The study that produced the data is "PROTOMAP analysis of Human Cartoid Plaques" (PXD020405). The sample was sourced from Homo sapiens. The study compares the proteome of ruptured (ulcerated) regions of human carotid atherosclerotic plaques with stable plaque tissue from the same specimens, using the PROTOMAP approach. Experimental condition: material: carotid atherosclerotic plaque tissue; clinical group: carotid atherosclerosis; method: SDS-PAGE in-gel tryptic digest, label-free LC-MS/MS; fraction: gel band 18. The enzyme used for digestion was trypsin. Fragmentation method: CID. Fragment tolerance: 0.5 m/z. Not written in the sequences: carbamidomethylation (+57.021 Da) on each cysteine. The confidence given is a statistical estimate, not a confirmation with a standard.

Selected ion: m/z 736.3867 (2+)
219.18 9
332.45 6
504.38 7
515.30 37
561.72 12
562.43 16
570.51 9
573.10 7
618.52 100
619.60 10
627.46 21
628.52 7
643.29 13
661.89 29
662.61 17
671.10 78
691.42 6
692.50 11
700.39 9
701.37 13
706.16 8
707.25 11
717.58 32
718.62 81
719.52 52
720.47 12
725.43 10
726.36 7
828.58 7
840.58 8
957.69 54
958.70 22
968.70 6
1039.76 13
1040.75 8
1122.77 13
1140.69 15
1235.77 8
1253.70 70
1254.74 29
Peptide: LGTDQPLDQATISL (prob. 99%)
Formula: C63H106N16O24 | Precursor mass error: +1.5 ppm | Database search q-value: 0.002 | Taxon: Homo sapiens | Neutral mass: 1470.759 Da | Termini: one end was not made by the enzyme
Peak annotations:
- y2, 219.18
- y3, 332.45
- y5, 504.38
- b5, 515.30
- b7, 725.43
- b8, 840.58
- y9, 957.69
- y9+i, 958.70
- b9, 968.70
- b11-18, 1122.77
- b11, 1140.69
- b12-18, 1235.77
- b12, 1253.70
- b12+i, 1254.74